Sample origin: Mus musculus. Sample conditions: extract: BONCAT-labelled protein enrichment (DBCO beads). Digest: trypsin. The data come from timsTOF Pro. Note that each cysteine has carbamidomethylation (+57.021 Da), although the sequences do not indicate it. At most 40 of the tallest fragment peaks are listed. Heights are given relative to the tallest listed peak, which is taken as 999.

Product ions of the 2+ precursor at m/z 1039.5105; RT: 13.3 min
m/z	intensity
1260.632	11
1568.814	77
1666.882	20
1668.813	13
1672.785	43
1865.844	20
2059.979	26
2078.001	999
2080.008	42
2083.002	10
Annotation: 1865.844: y17, 2078.001: precursor
Ranked matches:
- IVSSNDVGHDEYSTQSLVK | weak
Observed mass: 2077.006 Da